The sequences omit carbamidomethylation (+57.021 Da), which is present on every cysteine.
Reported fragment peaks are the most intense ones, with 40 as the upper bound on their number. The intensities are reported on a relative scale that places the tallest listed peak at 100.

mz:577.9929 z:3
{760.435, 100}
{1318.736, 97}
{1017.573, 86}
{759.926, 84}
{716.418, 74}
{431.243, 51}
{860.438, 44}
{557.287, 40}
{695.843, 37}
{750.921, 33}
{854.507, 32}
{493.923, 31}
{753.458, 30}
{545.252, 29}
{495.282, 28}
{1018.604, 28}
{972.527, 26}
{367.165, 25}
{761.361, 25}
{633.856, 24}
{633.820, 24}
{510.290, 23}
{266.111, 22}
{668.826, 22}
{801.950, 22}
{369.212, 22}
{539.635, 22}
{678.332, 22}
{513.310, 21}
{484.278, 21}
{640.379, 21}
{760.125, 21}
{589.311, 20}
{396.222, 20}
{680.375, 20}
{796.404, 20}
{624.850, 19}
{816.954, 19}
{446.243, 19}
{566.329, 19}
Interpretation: VNSISTIYTLDIHKK
How sure: 99%
Modified residues: none | Chemical formula: C78H130N20O24 | Monoisotopic mass: 1730.9567 Da | Cleavages seen: 8 of 14
Annotation: 396.222 (b4-H2O), 640.379 (y5), 716.418 (y12²⁺), 750.921 (y13-H2O²⁺), 753.458 (y6), 759.926 (y13²⁺), 816.954 (y14²⁺), 854.507 (y7), 860.438 (b8-H2O), 1017.573 (y8), 1318.736 (y11)

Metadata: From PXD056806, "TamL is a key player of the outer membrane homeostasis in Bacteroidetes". Material from Flavobacterium johnsoniae was analysed. Experimental condition: medium: CYE medium. The peptides come from proteins digested with trypsin. The mass spectrometer was timsTOF Pro.